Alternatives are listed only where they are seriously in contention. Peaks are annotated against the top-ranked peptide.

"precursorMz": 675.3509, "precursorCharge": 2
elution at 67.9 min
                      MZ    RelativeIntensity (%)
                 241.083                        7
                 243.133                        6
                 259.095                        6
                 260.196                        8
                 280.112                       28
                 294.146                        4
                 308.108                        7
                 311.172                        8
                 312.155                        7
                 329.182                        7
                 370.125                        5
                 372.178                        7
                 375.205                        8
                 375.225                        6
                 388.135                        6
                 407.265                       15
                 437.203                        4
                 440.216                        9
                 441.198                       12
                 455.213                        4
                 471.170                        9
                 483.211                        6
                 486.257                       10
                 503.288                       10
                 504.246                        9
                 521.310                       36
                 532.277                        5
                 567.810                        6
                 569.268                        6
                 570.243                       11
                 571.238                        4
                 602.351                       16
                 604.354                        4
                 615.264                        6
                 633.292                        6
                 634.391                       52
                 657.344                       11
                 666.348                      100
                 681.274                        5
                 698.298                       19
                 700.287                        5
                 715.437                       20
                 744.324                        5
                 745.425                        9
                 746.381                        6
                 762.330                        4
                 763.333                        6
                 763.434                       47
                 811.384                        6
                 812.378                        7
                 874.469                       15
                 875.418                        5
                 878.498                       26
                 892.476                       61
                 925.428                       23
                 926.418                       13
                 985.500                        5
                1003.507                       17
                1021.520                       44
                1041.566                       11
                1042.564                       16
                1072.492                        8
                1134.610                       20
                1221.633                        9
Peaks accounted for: y2 = 260.196, y3 = 407.265, y4 = 521.310, y5 = 634.391, y6 = 763.434, y7 = 892.476, y8 = 1021.520, y9 = 1134.610, y9^2 = 567.810, y10 = 1221.633, b3 = 329.182, y6-18 = 745.425, y7-18 = 874.469, y8-18 = 1003.507, b3-18 = 311.172, b3-17 = 312.155, b4-18 = 440.216, b4-17 = 441.198, b5-17 = 570.243, b6-18 = 698.298, b7-18 = 811.384, b8-18 = 925.428, b8-17 = 926.418, b9-18 = 1072.492, prec-18^2 = 666.348, int. EE-18 = 241.083, int. LE = 243.133, int. EE = 259.095, int. EEE-18 = 370.125, int. LEE = 372.178, int. INF = 375.205, int. EEE = 388.135, int. EINF = 504.246
Proposed sequence: QSLEEEINFLK, probability 0.99
Modifications: none
Molecular formula: C60H96N14O21
Monoisotopic mass: 1348.6874 Da
Precursor mass error: -0.1 ppm
Share of listed intensity explained: 70%
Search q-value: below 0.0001
Observed mass: 1348.687 Da
Stretches of unproven order: L10-K11
Further peaks fit a co-eluting peptide: C(cam)FYYLVQDLK/2 at m/z 674.83, with b2 = 308.108, y3 = 375.225, b3 = 471.170, y5 = 602.351, y6 = 715.437, y7 = 878.498, y8 = 1041.566

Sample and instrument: Biological source: Adineta vaga. Recorded for this sample: material: whole animal soluble protein extract. Proteins were subjected to digestion with trypsin. Recorded on timsTOF Pro.